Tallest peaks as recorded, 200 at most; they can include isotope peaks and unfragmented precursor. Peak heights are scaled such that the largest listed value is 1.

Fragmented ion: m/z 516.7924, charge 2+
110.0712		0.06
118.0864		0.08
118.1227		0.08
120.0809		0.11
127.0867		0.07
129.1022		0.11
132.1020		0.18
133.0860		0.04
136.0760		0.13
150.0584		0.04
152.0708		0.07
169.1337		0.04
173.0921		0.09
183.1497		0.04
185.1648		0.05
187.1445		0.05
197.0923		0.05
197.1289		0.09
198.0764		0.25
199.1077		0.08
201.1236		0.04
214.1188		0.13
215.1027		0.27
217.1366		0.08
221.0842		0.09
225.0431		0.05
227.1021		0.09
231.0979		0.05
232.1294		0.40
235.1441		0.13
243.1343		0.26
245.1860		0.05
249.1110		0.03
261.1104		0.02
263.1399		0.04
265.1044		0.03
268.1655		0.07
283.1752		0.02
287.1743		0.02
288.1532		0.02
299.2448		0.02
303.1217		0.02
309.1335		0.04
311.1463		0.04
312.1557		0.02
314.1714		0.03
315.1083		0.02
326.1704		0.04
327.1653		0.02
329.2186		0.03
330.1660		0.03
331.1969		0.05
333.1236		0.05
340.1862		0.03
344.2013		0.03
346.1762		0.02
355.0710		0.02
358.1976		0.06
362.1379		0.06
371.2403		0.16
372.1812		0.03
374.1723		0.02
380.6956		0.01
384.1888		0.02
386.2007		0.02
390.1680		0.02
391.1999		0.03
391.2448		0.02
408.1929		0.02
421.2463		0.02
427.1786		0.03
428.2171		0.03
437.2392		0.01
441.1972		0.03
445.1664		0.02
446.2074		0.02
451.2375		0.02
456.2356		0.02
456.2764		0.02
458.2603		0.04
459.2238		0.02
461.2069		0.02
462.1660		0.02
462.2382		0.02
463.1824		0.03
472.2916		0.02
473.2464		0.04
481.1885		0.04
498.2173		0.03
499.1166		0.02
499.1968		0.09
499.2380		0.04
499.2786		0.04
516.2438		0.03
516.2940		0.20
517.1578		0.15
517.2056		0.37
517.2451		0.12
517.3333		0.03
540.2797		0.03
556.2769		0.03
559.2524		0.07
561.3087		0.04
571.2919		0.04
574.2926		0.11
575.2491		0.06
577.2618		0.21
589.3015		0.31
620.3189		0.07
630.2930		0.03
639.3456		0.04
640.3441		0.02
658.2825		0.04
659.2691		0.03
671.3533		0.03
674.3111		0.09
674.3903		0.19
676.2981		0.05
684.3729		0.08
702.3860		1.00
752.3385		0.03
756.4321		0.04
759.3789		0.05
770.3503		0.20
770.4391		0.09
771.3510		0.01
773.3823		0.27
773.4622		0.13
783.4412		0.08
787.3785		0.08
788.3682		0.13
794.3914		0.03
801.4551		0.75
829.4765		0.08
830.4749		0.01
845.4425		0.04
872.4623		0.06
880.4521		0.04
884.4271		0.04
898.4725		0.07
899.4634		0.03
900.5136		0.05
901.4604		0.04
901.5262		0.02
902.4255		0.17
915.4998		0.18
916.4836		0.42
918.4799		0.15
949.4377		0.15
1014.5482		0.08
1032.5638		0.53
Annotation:
118.09 → y1 +V
232.13 → y2 +N
331.20 → y3 +V
329.22 → b3 +KVT
458.26 → b4 +E
589.30 → b5 +M
702.39 → b6 +L
801.46 → b7 +V
915.50 → b8 +N
214.12 → y2-H2O
215.10 → y2-NH3
314.17 → y3-NH3
571.29 → b5-H2O
684.37 → b6-H2O
783.44 → b7-H2O
898.47 → b8-NH3
561.31 → a5
674.39 → a6
773.46 → a7
312.16 → internal-VTE-H2O
330.17 → internal-VTE
344.20 → internal-MLV
362.14 → internal-TEM
374.17 → internal-EML
461.21 → internal-VTEM
473.25 → internal-EMLV
Best match: KVTEMLVNV (99%)
PTMs: none; Molecular formula: C45H81N11O14S; Calculated monoisotopic mass: 1031.5685 Da; Mass error: +1.7 ppm; Measured neutral mass: 1031.570 Da

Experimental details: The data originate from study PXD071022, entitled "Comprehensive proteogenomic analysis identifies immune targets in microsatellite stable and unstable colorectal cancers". The material is from Homo sapiens. Sample conditions: material: primary tumor tissue (rectum); clinical group: rectum adenocarcinoma; extract: HLA class I peptides (W6/32 immunoprecipitation). The peptides under study were measured in the absence of a protease digestion step. Spectra were acquired on Orbitrap Ascend.